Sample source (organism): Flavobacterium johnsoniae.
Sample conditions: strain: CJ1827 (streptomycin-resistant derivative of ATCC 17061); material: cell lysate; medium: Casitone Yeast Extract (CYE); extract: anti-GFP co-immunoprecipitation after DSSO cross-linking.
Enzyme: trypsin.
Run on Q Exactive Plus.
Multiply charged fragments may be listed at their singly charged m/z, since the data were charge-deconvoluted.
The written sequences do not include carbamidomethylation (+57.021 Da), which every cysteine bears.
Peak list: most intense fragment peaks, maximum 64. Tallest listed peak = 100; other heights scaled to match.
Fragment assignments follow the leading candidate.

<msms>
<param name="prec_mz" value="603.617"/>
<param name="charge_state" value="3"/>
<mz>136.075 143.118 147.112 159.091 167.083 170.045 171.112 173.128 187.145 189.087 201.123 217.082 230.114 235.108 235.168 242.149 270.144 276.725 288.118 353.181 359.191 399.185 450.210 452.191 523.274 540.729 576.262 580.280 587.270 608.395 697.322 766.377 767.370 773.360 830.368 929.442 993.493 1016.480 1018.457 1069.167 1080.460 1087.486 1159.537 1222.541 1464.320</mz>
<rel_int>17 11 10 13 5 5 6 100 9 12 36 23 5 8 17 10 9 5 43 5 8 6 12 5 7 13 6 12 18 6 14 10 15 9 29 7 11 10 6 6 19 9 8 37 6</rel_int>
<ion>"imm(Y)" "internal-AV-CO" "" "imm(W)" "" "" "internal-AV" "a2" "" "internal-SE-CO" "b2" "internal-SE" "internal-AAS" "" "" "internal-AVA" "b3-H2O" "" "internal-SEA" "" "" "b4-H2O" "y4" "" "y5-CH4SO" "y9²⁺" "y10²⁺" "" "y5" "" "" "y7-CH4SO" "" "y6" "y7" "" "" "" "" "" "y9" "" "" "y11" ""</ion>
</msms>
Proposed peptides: {"SLSEAVAASYGWHGAM(ox)R": "99%"}
Share of listed intensity explained: 71%
Precursor neutral mass: 1807.829 Da